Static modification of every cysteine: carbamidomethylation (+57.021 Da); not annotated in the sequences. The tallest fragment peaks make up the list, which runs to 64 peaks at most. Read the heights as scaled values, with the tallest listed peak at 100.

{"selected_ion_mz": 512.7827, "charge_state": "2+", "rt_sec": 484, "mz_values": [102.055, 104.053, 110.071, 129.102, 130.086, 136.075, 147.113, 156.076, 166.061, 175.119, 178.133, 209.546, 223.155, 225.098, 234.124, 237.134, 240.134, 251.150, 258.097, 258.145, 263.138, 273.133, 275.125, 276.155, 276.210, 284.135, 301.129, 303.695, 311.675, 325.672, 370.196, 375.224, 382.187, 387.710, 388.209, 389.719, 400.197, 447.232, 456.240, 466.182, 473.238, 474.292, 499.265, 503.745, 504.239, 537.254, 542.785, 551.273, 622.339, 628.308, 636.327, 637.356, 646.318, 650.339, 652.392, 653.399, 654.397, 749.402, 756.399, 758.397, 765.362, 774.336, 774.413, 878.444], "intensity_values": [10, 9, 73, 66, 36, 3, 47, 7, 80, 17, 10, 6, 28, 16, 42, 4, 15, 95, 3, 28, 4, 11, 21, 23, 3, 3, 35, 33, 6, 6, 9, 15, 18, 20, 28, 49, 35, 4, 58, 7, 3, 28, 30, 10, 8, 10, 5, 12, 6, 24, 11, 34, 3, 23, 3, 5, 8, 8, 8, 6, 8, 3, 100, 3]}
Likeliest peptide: IHHYVVEK [very strong]
Modified residues: none
Molecular formula: C48H73N13O12
Calculated monoisotopic mass: 1023.5502 Da
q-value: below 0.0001
Order not fixed by the main ion series: none
Annotated peaks:
y1+ 147.11
y2+ 276.16
y3+ 375.22
y4+ 474.29
y5+ 637.36
y6+ 774.41
y6++ 387.71
y7++ 456.24
b2+ 251.15
b3+ 388.21
b4+ 551.27
b5+ 650.34
b5++ 325.67
b6+ 749.40
b7+ 878.44
y1-H2O+ 129.10
y1-NH3+ 130.09
y2-H2O+ 258.15
y6-H2O+ 756.40
y7-H2O++ 447.23
b3-H2O+ 370.20
a2+ 223.16
int(YV) 263.14
int(HY-CO) 273.13
int(HH) 275.13
int(HY) 301.13
int(HYV) 400.20
int(HYVV) 499.27
int(HHYV) 537.25
Imm-E 102.06
Imm-H 110.07
Imm-Y 136.08

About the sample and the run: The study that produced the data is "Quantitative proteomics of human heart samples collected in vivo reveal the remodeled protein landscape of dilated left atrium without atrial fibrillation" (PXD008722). The biological source of the sample is Homo sapiens. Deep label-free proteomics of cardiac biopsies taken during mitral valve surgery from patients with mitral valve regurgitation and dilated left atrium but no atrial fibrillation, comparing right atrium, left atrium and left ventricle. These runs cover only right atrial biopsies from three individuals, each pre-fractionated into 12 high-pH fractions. Sample conditions: material: right atrium biopsy; clinical group: mitral valve regurgitation; fraction: 6. Peptides were generated by digestion with trypsin. Mass spectrometer Q Exactive, fragmentation HCD.